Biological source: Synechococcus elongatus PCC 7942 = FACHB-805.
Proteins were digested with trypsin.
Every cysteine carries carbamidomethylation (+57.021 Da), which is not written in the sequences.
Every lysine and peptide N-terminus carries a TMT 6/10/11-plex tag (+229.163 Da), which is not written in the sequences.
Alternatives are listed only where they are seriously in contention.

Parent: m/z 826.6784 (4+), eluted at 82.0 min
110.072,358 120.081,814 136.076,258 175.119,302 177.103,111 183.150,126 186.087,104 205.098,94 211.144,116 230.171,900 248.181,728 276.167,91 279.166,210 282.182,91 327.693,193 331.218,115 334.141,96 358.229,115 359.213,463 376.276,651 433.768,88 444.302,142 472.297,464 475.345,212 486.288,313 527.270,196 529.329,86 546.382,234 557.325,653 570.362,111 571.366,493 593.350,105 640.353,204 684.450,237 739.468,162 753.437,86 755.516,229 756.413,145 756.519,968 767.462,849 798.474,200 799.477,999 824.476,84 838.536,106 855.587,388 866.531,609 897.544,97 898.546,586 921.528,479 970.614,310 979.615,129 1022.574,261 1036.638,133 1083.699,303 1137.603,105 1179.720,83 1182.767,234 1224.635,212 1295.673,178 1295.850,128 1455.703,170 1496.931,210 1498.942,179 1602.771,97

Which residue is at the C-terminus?
Arginine (R).

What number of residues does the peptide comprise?
28 residues in total.

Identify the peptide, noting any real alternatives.
QQAPLVIGFGQGEFFCASDTPAIINHTR
How sure: firm

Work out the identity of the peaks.
230.171 whole tag, 767.462 b5, 120.081 imm(F), 557.325 b3, 866.531 b6, 921.528 y8, 110.072 imm(H), 486.288 b2, 175.119 y1, 1022.574 y9, 1224.635 y11, 640.353 y5, 527.270 y4, 1295.673 y12, 1455.703 y13, 739.468 a5, 1036.638 b8, 979.615 b7, 358.229 b1, 838.536 a6, 1137.603 y10, 1602.771 y14, 334.141 GEF internal, 282.182 APL internal, 276.167 y2, 529.329 a3, 753.437 y6, 824.476 y7
Likely co-fragmented peptide: EIVIDVPLAVK [z=2] - 376.276 y1, 472.297 b2, 475.345 y2, 546.382 y3, 571.366 b3, 684.450 b4, 756.519 y5, 799.477 b5, 855.587 y6, 898.546 b6, 970.614 y7, 1083.699 y8, 1179.720 b9, 1182.767 y9, 1295.850 y10